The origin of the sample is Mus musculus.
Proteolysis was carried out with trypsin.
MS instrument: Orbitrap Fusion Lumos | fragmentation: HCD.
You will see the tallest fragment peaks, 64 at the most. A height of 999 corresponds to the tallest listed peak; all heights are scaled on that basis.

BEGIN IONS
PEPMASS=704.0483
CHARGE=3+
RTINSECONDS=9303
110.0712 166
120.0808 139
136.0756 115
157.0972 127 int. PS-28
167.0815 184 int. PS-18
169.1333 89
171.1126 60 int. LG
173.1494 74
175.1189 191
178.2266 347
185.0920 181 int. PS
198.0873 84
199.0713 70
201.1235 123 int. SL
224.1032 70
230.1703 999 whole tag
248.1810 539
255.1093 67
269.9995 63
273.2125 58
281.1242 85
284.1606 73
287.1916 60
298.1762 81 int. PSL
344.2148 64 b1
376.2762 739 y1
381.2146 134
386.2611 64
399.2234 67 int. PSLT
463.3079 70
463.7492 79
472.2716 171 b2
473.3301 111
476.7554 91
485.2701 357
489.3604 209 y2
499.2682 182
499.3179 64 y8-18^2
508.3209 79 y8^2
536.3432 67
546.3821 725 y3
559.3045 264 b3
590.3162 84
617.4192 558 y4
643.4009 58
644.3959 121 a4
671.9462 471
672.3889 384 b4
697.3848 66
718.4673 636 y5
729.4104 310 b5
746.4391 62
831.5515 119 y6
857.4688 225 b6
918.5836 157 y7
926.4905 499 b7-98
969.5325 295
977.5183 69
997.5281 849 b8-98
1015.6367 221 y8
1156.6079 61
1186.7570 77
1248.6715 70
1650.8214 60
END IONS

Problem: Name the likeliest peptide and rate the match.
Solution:
- (tmt)-NQSLGQS(ph)APSLTAGLK(tmt) (99%)

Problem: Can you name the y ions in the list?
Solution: y1, y2, y3, y4, y5, y6, y7 and y8.

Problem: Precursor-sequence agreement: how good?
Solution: The calculated m/z is 704.0485, so the error is -0.3 ppm.